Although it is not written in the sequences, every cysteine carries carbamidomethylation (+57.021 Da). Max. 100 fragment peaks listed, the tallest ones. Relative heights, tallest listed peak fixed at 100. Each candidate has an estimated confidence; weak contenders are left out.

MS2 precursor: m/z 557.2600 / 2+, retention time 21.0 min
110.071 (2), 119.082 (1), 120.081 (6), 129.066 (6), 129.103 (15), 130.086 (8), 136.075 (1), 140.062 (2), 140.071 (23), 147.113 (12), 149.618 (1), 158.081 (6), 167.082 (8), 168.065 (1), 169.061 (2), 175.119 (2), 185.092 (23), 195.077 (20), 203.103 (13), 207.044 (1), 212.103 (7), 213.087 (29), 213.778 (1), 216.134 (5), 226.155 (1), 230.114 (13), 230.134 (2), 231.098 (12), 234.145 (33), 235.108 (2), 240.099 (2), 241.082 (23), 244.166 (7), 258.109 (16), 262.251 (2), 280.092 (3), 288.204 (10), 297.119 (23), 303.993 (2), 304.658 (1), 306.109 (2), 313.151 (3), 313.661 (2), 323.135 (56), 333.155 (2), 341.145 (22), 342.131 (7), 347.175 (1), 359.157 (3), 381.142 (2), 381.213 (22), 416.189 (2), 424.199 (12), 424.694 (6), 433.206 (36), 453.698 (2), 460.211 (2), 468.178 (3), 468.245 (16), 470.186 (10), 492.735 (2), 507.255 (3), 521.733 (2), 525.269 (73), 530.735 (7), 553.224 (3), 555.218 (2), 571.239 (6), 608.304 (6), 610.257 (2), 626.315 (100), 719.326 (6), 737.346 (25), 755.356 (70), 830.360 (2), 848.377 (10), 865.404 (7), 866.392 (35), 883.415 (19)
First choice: ETQETGSFSK
Conf.: 0.99
Chemical formula: C46H72N12O20 | Matched intensity: 68% | Backbone bonds with an ion: 9 of 9 | From protein: N-acetylglucosamine-1-phosphodiester alpha-N-acetylglucosaminidase (NAGPA, Q9UK23) | Protein positions: 223-232 | Taxon: Homo sapiens | Stretches of unproven order: none
Peaks accounted for: 120.08 Imm-F, 129.10 y1-H2O, 130.09 y1-NH3, 147.11 y1, 203.10 a2, 212.10 TQ-H2O internal, 213.09 b2-H2O, 216.13 y2-H2O, 230.11 TQ internal, 231.10 b2, 234.15 y2, 235.11 SF internal, 240.10 QE-H2O internal, 258.11 QE internal, 304.66 y6-H2O++, 313.66 y6++, 341.15 b3-H2O, 342.13 b3-NH3, 359.16 b3, 381.21 y3, 433.21 y8-H2O++, 468.25 y4, 470.19 b4-H2O, 492.74 y9++, 507.26 y5-H2O, 525.27 y5, 571.24 b5-H2O, 608.30 y6-H2O, 626.32 y6, 737.35 y7-H2O, 755.36 y7, 865.40 y8-H2O, 866.39 y8-NH3, 883.42 y8

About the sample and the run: Sample organism: Homo sapiens. Fragmentation used: HCD.